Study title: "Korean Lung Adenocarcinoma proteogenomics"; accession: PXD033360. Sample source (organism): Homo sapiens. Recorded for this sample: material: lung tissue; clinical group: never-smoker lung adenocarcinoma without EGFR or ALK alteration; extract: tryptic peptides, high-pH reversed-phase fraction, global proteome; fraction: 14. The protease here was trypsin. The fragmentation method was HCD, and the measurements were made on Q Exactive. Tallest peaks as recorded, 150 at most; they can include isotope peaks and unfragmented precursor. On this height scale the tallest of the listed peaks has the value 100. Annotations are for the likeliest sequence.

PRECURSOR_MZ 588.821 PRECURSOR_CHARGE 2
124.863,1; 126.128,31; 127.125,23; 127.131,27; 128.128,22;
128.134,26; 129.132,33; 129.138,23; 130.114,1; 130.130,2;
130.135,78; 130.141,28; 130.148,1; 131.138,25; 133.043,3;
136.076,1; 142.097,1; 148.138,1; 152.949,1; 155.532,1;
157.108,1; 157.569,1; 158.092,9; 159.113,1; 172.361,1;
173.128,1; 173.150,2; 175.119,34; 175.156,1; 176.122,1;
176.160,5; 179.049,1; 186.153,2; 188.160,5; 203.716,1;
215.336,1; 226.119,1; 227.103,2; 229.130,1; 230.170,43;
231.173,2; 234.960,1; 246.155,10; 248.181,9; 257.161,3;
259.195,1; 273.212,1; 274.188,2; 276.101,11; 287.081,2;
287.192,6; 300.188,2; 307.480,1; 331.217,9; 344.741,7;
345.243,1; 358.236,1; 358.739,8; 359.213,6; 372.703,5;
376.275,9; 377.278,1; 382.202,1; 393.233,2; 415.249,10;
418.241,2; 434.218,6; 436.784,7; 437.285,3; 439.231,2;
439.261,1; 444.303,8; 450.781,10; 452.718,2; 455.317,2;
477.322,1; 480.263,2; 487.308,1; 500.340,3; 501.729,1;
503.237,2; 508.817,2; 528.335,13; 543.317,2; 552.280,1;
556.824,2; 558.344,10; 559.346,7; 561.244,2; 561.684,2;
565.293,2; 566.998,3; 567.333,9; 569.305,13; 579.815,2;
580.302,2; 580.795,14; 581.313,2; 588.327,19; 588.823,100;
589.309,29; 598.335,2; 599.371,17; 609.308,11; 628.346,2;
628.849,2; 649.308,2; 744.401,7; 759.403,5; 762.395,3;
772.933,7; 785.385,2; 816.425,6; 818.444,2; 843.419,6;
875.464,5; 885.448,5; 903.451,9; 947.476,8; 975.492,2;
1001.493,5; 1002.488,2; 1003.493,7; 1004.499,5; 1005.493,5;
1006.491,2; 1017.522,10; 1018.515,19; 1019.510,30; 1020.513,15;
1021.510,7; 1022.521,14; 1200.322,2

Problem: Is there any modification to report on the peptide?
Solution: Yes, record a TMT 6/10/11-plex tag on the N-terminus and carbamidomethylation on C5.

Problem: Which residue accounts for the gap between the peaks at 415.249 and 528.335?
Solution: Here the gap is 113.086, a match for leucine or isoleucine (L/I) with its residue mass of 113.084.

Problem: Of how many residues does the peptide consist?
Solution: 9 residues.

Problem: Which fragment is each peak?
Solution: y1 = 175.119; y2 = 274.188; y4 = 418.241; y6 = 649.308; y7 = 762.395; b1 = 287.192; b2 = 415.249; b3 = 528.335; b4 = 599.371; b5 = 759.403; b6 = 816.425; b7 = 903.451; y1-H2O = 157.108; y1-NH3 = 158.092; y2-NH3 = 257.161; y5-NH3 = 561.244; b7-H2O = 885.448; a1 = 259.195; a3 = 500.340; a7 = 875.464; precursor-H2O++ = 579.815; precursor-NH3++ = 580.302; precursor++ = 588.823; imm. C(cam) = 133.043; whole tag = 230.170; tag reporter = 126.128; tag reporter = 127.125; tag reporter = 127.131; tag reporter = 128.128; tag reporter = 128.134; tag reporter = 129.132; tag reporter = 129.138; tag reporter = 130.130; tag reporter = 130.135; tag reporter = 130.141; tag reporter = 130.148; tag reporter = 131.138; y1 13C = 176.122; whole tag 13C = 231.173

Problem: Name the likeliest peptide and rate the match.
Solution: [TMT6plex]-GQLAC[Carbamidomethyl]GSVR
ID confidence: 99%
Competing matches: nothing close

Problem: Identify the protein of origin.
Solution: Probable cysteine--tRNA ligase, mitochondrial (CARS2, Q9HA77), residues 383 to 391.

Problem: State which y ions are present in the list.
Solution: y1, y2, y4, y6 and y7.